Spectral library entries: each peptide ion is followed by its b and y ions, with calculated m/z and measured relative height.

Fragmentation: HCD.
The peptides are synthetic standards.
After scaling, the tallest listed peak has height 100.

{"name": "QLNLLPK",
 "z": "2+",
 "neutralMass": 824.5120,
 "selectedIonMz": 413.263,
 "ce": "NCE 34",
 "mz": [147.113,242.150,244.166,356.193,357.250,469.277,470.334,582.361],
 "intensity": [14,23,100,10,20,2,10,4],
 "ann": ["y1","b2","y2","b3","y3","b4","y4","b5"]}

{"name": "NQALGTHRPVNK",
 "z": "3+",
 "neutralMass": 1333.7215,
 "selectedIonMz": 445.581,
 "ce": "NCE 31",
 "mz": [131.081,147.113,243.109,261.156,307.193,314.146,360.224,375.722,426.246,454.757,457.277,511.299,546.817,585.299,594.815,610.847,613.378,750.437,851.485,878.459,908.506,1021.590,1074.580],
 "intensity": [3,21,35,9,2,14,2,8,12,70,9,83,100,2,1,5,10,10,3,1,11,1,1],
 "ann": ["y2++","y1","b2","y2","y5++","b3","y3","y6++","y7++","y8++","y4","y9++","y10++","b6","b11++","y11++","y5","y6","y7","b8","y8","y9","b10"]}

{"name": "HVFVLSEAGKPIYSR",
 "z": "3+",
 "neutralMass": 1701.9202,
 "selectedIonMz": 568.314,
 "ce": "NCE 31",
 "mz": [175.119,237.135,318.179,382.227,384.203,410.737,425.214,483.271,538.298,554.293,596.355,610.835,635.351,660.370,683.388,733.904,763.446,783.438,812.430,820.468,883.467,891.505,940.489,1020.547,1107.579,1220.663],
 "intensity": [47,49,19,7,8,5,9,41,14,4,9,19,100,11,3,30,4,9,5,16,4,11,18,9,12,3],
 "ann": ["y1","b2","y5++","y6++","b3","y7++","y3","b4","y4","y10++","b5","y11++","y5","y12++","b6","y13++","y6","y14++","b7","y7","b8","y8","b9","y9","y10","y11"]}

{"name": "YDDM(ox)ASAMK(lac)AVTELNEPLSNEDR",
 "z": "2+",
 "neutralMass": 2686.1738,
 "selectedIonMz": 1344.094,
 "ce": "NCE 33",
 "mz": [175.119,290.146,394.124,533.231,541.160,612.197,620.263,770.266,830.400,959.443,1073.486,1186.570,1315.612,1416.660,1515.729,1586.766,1786.882],
 "intensity": [42,14,24,20,17,11,23,13,100,21,32,26,12,37,17,20,11],
 "ann": ["y1","y2","b3","y4","b4","b5","y5","b7","y7","y8","y9","y10","y11","y12","y13","y14","y15"]}

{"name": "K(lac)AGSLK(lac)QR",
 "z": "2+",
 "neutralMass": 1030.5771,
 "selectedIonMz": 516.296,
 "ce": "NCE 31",
 "mz": [175.119,272.160,303.178,329.182,416.214,503.294,529.298,616.378,703.410,760.431,831.468],
 "intensity": [14,23,10,16,2,12,1,12,15,100,37],
 "ann": ["y1","b2","y2","b3","b4","y3","b5","y4","y5","y6","y7"]}